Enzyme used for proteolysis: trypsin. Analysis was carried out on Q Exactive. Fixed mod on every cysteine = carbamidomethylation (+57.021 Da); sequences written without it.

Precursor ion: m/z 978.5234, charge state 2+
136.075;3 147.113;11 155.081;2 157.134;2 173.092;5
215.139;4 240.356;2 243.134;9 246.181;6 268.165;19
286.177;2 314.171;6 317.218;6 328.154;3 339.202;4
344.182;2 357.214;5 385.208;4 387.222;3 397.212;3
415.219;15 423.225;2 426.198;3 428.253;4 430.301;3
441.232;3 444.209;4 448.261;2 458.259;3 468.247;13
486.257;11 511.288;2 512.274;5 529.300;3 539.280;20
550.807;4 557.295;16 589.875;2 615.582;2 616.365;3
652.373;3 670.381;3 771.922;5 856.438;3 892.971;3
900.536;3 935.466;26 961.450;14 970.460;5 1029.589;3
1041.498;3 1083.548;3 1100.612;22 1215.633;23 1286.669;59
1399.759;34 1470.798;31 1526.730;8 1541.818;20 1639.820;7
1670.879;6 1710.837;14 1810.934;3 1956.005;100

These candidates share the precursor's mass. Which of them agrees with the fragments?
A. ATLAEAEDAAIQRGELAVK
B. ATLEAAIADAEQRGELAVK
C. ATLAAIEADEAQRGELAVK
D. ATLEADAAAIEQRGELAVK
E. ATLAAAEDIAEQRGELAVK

Candidate B.

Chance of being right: 0.99
Fragment assignments: {"147.113": "y1", "246.181": "y2", "317.218": "y3", "430.301": "y4", "616.365": "y6", "900.536": "y8", "1029.589": "y9", "1100.612": "y10", "550.807": "y10²⁺", "1215.633": "y11", "1286.669": "y12", "1399.759": "y13", "1470.798": "y14", "1541.818": "y15", "1670.879": "y16", "173.092": "b2", "286.177": "b3", "415.219": "b4", "486.257": "b5", "557.295": "b6", "670.381": "b7", "856.438": "b9", "1526.730": "b15", "1639.820": "b16", "1710.837": "b17", "155.081": "b2-H2O", "268.165": "b3-H2O", "397.212": "b4-H2O", "468.247": "b5-H2O", "539.280": "b6-H2O", "652.373": "b7-H2O", "387.222": "a4", "458.259": "a5", "529.300": "a6", "215.139": "TL internal", "243.134": "LE internal", "314.171": "LEA internal", "344.182": "TLE internal", "385.208": "LEAA internal"}